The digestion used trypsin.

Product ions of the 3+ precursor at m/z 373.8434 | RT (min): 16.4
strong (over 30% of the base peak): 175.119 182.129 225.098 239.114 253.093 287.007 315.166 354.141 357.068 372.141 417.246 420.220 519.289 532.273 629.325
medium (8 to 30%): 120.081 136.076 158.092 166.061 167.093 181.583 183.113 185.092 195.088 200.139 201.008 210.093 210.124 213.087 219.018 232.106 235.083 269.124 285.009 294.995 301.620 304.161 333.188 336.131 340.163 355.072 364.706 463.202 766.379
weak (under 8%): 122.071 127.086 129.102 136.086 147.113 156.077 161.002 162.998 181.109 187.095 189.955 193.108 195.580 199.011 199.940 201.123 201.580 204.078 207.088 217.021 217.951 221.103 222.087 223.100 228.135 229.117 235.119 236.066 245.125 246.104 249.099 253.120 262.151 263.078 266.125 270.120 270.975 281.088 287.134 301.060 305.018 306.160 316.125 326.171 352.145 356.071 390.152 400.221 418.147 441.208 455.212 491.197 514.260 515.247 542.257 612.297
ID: THDHPDLER (prob. 99%)
Chemical formula: C46H70N16O17
Error: -1.9 ppm
Share of listed intensity explained: 36%
Cleavages seen: 8 of 8
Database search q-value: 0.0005
Observed mass: 1118.508 Da
Stretches of unproven order: none
Ions assigned:
* 175.12 = y(1)
* 304.16 = y(2)
* 417.25 = y(3)
* 532.27 = y(4)
* 629.33 = y(5)
* 315.17 = y(5)^2
* 766.38 = y(6)
* 441.21 = y(7)^2
* 340.16 = y(8)^3
* 239.11 = b(2)
* 354.14 = b(3)
* 491.20 = b(4)
* 246.10 = b(4)^2
* 352.15 = b(6)^2
* 158.09 = y(1)-17
* 287.13 = y(2)-17
* 400.22 = y(3)-17
* 514.26 = y(4)-18
* 515.25 = y(4)-17
* 612.30 = y(5)-17
* 306.16 = y(5)-18^2
* 221.10 = b(2)-18
* 336.13 = b(3)-18
* 463.20 = a(4)
* 326.17 = internal-PDL
* 390.15 = internal-HDH
* 455.21 = internal-PDLE